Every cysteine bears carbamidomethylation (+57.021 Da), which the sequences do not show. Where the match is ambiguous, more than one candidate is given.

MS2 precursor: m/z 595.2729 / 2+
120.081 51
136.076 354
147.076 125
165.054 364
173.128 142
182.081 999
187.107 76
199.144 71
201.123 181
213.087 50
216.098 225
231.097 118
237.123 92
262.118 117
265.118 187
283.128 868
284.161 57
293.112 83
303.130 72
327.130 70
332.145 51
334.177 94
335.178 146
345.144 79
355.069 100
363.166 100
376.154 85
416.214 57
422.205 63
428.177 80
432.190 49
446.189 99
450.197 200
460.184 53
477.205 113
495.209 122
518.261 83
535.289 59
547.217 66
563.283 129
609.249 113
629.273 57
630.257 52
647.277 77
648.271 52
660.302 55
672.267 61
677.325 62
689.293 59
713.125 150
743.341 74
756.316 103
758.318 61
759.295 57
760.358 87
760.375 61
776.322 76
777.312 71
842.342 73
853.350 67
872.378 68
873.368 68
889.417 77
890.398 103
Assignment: ISTNFNTETY
Est. probability: 0.99
Molecular formula: C52H76N12O20
Calculated mass: 1188.5299 Da
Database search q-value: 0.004
Peaks accounted for:
182.081	y1
283.128	y2
136.076	imm Y
216.098	int(TN)
450.197	int(STNF)
265.118	y2-H2O
201.123	b2
173.128	a2
563.283	b5
495.209	y4-H2O
231.097	int(TE)
262.118	int(NF)
609.249	y5-H2O
477.205	int(TNFN)
756.316	y6-H2O
363.166	int(TNF)
446.189	int(NTET)
760.358	b7-H2O
303.130	int(STN)
677.325	b6
535.289	a5
416.214	b4
284.161	b3-H2O
660.302	b6-NH3
120.081	imm F
332.145	int(TET)
213.087	int(TE-H2O)

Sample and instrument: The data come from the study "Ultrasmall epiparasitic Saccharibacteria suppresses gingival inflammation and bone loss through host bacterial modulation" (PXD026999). The origin of the sample is Schaalia odontolytica. Cells grown 24 h in BHI; SDS boiling, freeze-thaw and washes to purify cell walls; mutanolysin release of cell wall proteins; FASP trypsin digestion; C18 cleanup; nanoLC-MS/MS on Orbitrap Fusion. Sample details: material: cell wall; medium: brain heart infusion (BHI) broth; time: 24 h growth; extract: mutanolysin-released cell wall proteins. The proteins were cleaved with trypsin. MS/MS acquired on Orbitrap Fusion.